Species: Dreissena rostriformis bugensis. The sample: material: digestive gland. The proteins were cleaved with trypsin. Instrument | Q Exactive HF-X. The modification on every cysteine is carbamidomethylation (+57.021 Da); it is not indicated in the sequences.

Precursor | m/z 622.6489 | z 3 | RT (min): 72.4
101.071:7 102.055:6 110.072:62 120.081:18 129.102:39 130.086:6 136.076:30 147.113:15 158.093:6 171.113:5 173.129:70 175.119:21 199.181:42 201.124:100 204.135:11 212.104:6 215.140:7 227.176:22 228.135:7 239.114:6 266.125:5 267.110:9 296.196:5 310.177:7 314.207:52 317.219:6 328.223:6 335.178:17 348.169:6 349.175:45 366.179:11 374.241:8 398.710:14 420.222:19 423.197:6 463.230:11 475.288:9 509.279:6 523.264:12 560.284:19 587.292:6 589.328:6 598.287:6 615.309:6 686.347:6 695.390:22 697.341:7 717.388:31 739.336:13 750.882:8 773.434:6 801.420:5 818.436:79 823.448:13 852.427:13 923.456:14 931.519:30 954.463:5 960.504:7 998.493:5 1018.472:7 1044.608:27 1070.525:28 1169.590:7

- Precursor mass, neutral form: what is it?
  1864.925 Da [(m/z − 1.00728) × 3].

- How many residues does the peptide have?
  16 residues in total.

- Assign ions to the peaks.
  175.119  y_1 +R
523.264  y_4 +NAY
739.336  y_6 +TD
852.427  y_7 +I
923.456  y_8 +A
1070.525  y_9 +F
1169.590  y_10 +V
750.882  y_13^2 +PPH
267.110  b_2 +HE
366.179  b_3 +V
463.230  b_4 +P
560.284  b_5 +P
697.341  b_6 +H
349.175  b_6^2
398.710  b_7^2 +V
158.093  y_1-NH3
348.169  b_3-H2O
239.114  a_2
102.055  immonium E
110.072  immonium H
120.081  immonium F
136.076  immonium Y

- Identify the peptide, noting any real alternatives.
  HEVPPHVFAITDNAYR (secure, 99%)
Apparently also in the isolation window: TVLITGANTGIGK (2+), giving y_1 147.113, b_2 201.124, y_2 204.135, b_3 314.207, y_3 317.219, y_4 374.241, y_5 475.288, y_6 589.328, y_8 717.388, y_9 818.436, y_10 931.519, y_11 1044.608